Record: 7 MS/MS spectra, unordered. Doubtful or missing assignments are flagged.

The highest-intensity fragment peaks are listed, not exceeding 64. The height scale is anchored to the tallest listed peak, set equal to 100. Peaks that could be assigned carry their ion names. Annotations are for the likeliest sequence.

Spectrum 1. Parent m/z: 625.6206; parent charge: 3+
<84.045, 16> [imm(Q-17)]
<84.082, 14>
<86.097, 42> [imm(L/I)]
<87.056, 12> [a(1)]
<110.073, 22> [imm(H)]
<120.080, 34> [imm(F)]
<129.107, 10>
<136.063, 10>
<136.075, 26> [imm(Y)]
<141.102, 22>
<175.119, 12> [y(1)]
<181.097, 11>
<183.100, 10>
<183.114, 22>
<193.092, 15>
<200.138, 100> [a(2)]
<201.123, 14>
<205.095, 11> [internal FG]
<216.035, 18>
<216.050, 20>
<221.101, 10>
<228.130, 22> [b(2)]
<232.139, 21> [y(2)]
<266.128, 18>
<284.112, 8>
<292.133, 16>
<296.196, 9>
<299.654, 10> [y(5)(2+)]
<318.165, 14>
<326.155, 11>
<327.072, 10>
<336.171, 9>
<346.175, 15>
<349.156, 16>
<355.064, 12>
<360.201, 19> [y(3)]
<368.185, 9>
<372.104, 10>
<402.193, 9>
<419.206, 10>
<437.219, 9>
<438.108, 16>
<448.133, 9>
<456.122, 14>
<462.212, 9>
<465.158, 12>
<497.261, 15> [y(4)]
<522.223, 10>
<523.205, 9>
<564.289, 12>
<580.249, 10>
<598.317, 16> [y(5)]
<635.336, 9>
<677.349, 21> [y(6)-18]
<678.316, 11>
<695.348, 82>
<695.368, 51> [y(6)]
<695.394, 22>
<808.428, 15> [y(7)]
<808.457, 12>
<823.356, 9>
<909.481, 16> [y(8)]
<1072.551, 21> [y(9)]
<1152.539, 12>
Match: NIFGY[+79.9663]QYTIPTHQGR - strong
Calculated mass: 1873.8512 Da | Species: Escherichia coli | Precursor neutral mass: 1873.840 Da

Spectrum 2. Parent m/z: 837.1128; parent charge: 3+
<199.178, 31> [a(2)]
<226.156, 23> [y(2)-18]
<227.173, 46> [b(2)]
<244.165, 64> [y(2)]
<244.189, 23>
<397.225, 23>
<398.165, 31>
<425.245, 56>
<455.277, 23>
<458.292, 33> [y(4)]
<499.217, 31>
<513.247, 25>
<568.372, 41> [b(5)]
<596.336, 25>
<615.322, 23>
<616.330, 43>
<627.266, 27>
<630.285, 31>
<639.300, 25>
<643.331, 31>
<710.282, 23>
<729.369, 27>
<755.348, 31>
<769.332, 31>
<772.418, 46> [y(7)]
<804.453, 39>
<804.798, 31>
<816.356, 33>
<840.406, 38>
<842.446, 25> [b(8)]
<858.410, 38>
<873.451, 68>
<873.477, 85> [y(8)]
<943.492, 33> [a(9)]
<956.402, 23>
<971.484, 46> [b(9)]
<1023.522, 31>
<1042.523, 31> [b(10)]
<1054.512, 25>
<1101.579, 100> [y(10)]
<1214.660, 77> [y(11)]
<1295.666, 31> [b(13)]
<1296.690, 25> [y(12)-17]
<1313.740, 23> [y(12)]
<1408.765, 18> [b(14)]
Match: LLIDIC[+57.0215]GGEAGPVIDITNEATLPK - very strong
Calculated mass: 2508.3145 Da | Species: Escherichia coli | Precursor neutral mass: 2508.317 Da

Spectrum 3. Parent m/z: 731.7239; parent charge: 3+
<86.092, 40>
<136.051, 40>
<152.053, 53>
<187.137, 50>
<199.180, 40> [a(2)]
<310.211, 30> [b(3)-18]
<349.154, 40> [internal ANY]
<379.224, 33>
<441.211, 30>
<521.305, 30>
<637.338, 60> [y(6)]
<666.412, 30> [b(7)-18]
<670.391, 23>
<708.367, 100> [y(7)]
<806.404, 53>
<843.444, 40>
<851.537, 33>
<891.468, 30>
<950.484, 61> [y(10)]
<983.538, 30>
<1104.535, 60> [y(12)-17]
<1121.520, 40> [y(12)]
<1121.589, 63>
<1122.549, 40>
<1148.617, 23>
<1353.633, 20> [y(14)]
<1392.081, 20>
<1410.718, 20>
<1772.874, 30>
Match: IITIGSVVGTMGNGGQANYAAAK - weak
Precursor neutral mass: 2192.150 Da

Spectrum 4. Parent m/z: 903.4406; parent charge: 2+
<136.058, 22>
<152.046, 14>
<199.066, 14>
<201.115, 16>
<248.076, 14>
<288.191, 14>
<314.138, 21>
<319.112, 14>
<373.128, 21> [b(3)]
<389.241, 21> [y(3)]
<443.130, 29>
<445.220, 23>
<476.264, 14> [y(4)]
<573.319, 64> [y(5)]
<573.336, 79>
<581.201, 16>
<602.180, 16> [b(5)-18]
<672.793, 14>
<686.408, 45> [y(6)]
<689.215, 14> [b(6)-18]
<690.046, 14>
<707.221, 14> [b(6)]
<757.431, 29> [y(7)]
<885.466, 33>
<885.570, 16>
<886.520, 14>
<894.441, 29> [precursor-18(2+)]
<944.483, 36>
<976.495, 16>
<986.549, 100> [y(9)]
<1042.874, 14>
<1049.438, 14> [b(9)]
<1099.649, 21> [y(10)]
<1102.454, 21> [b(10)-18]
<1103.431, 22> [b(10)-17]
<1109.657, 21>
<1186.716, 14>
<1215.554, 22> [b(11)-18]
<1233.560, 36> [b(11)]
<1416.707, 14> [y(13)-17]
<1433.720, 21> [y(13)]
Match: QDESC[+57.0215]SLTQALPSELK - very strong
Calculated mass: 1804.8513 Da | Species: Escherichia coli | Precursor neutral mass: 1804.867 Da

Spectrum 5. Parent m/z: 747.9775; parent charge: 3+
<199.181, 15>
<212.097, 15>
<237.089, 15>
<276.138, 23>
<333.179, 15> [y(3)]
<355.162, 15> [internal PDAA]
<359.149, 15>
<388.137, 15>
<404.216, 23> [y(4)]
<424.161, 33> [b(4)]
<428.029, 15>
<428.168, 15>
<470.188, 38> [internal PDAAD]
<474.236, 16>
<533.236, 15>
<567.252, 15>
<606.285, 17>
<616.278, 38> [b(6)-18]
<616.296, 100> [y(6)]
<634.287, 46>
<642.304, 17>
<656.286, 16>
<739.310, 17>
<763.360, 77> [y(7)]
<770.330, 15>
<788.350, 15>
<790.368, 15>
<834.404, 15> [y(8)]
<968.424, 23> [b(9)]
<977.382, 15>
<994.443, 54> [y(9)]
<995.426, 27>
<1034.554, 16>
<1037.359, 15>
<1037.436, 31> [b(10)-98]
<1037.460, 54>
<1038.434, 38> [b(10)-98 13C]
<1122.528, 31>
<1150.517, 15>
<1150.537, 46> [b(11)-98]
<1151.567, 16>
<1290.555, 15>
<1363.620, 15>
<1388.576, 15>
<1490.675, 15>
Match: HGDNPLNGYS[+79.9663]IC[+57.0215]AFPDAADK - very strong
Calculated mass: 2240.9198 Da | Species: Escherichia coli | Precursor neutral mass: 2240.911 Da

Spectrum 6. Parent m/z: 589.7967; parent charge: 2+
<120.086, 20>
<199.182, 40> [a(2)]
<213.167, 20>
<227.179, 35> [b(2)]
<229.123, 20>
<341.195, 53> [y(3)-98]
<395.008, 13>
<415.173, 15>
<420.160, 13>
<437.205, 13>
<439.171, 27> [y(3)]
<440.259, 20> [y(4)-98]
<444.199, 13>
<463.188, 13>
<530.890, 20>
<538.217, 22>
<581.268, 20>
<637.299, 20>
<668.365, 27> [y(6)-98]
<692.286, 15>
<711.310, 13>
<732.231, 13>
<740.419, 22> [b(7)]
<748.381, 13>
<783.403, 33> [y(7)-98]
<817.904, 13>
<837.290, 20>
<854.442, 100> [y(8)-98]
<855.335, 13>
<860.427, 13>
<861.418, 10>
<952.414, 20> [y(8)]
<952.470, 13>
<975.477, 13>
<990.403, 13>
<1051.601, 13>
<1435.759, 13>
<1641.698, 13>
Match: LLADDIVPS[+79.9663]R - very strong
Calculated mass: 1177.5744 Da | Species: Escherichia coli | Precursor neutral mass: 1177.579 Da

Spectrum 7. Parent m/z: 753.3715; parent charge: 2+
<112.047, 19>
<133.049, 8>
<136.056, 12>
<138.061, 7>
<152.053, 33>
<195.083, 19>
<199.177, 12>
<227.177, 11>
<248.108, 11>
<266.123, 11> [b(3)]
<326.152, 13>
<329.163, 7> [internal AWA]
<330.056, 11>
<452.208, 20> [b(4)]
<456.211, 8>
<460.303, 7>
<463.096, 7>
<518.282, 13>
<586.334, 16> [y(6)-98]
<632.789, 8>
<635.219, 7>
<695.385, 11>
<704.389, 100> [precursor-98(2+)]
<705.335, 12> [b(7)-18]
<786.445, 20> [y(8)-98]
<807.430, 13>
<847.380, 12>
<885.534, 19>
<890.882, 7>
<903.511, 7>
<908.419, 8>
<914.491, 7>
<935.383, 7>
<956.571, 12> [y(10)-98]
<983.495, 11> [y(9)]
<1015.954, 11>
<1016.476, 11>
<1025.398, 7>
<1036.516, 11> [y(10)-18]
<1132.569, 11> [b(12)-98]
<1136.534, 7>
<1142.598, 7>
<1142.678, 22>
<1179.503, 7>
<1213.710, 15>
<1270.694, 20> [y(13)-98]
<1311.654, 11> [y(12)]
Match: HGAWAVTVGS[+79.9663]AITR - weak / HGAWAVTVGSAIT[+79.9663]R - very weak
Species: Escherichia coli | Precursor neutral mass: 1504.728 Da

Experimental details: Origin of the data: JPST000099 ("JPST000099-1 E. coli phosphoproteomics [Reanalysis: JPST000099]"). The sample was sourced from Escherichia coli. Bacterial proteins digested, phosphopeptides enriched with an optimised protocol, analysed by LC-MS/MS on a TripleTOF 5600. Cleavage enzyme: trypsin. Data were collected on TripleTOF 5600.